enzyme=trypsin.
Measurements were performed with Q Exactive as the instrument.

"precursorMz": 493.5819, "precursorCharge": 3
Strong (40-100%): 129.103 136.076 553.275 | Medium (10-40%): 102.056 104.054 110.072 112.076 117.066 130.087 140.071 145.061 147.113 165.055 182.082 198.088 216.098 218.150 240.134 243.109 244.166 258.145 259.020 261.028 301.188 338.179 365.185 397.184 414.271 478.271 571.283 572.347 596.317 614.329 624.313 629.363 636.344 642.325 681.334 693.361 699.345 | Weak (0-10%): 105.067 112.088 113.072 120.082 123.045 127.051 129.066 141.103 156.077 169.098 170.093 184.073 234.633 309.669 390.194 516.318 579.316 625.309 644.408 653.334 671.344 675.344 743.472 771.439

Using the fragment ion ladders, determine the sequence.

The precursor at m/z 493.5819, charge 3+, has a neutral mass of 1477.724 Da.

Beginning at water plus a proton (19.018), read the y ions from the C-terminus:
y1 147.113: +128.095 = K
y2 218.150: +71.037 = A
y3 365.185: +147.035 = M(+15.99)
y4 478.271: +113.086 = L/I
y5 579.316: +101.045 = T
y6 636.344: +57.028 = G
y7 693.361: +57.017 = G
Remaining mass between the last y ion and MH+: 785.37 = a gap that this step does not resolve

b ladder, starting at 1.007 for a proton, read from the N-terminus:
b 571.283: +570.276 = a gap that this step does not resolve
b 642.325: +71.042 = A
b 699.345: +57.020 = G

Across the two ladders, b 699.345 to the complement of y 693.361: 87.03 = S

Together the steps give (570.276 Da)AGSGGTLM(ox)AK, with each open stretch written as its mass. Mass does not tell L from I, so L stands for either.

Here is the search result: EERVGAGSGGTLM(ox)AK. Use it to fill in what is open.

570.276 Da is EERVG, whose residues add up to 570.276.
Its calculated mass is 1477.719 Da, and the precursor gives 1477.724.

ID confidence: firm
Fragment matches: a1 at 102.056, imm(M) at 104.054, imm(R-NH3) at 112.088, y1-H2O at 129.103, y1-NH3 at 130.087, y1 at 147.113, int(AGS-H2O) at 198.088, int(AGS) at 216.098, y2 at 218.150, y3-CH4SO at 301.188, y6-H2O++ at 309.669, y7-H2O++ at 338.179, y3 at 365.185, b3-H2O at 397.184, y4-CH4SO at 414.271, y4 at 478.271, b5-H2O at 553.275, b5 at 571.283, y5 at 579.316, a6 at 614.329, b6-H2O at 624.313, y7-CH4SO at 629.363, y6 at 636.344, b6 at 642.325, a7 at 671.344, y14++ at 675.344, b7-H2O at 681.334, y7 at 693.361, b7 at 699.345